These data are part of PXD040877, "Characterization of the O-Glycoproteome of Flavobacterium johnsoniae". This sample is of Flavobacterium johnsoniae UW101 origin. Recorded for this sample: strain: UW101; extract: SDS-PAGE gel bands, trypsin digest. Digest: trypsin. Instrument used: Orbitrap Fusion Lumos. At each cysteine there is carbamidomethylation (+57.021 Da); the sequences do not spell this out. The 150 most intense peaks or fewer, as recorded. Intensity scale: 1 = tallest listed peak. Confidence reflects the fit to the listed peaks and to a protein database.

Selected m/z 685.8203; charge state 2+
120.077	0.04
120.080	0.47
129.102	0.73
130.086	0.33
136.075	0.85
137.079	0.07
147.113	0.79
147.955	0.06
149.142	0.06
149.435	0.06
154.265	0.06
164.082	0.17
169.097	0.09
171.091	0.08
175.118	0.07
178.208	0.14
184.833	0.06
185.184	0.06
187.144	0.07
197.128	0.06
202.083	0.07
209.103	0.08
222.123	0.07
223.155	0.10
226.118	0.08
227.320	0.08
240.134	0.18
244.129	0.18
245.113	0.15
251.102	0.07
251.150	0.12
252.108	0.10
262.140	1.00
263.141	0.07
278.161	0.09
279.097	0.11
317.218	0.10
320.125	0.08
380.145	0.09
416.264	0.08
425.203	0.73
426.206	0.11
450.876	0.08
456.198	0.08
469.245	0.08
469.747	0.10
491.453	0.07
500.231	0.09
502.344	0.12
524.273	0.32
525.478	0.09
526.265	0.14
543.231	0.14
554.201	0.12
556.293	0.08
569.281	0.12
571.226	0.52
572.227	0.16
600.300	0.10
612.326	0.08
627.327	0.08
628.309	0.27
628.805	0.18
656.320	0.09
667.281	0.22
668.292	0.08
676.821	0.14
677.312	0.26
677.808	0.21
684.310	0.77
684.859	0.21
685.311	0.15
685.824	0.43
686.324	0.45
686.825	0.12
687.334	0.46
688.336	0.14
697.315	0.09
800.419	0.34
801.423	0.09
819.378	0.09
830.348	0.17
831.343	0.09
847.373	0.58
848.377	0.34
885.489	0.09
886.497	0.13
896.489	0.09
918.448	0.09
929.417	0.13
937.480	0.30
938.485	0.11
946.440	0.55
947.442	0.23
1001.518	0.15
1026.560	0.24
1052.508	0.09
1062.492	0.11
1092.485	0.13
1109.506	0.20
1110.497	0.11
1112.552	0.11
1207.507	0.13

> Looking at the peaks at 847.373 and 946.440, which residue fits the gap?
Peak-to-peak difference 99.067; matches valine (V), residue mass 99.068.

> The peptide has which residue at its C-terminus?
It is lysine (K).

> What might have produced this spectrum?
DGFNHIYVYDK
Match probability: 99%

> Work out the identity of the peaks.
147.113,y1
262.140,y2
425.203,y3
524.273,y4
800.419,y6
937.480,y7
469.245,y7++
526.265,y8++
628.309,y10++
320.125,b3
571.226,b5
847.373,b7
946.440,b8
1109.506,b9
129.102,y1-H2O
130.086,y1-NH3
244.129,y2-H2O
245.113,y2-NH3
554.201,b5-NH3
667.281,b6-NH3
830.348,b7-NH3
929.417,b8-NH3
1092.485,b9-NH3
1207.507,b10-NH3
543.231,a5
819.378,a7
918.448,a8
676.821,parent-H2O++
677.312,parent-NH3++
685.824,parent++
223.155,internal HI-CO
251.102,internal YD-CO
251.150,internal HI
252.108,internal NH
263.141,internal YV
279.097,internal YD
426.206,internal YVY
456.198,internal GFNH
120.080,immonium F
136.075,immonium Y
137.079,immonium Y isotope
572.227,b5 isotope
677.808,parent-NH3++ isotope
686.324,parent++ isotope
686.825,parent++ 2nd isotope
801.423,y6 isotope
848.377,b7 isotope
938.485,y7 isotope
947.442,b8 isotope

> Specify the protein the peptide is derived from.
Peptidase family S9B, dipeptidylpeptidase IV domain protein (Fjoh_1419, A5FK22), residues 344 to 354.

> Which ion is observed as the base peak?
That's y2 at m/z 262.140, in other words the last 2 residues (DK), charge 1+.

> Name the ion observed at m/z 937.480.
The peak at m/z 937.480 is the ion y7, which here means the last 7 residues (HIYVYDK), charge 1+.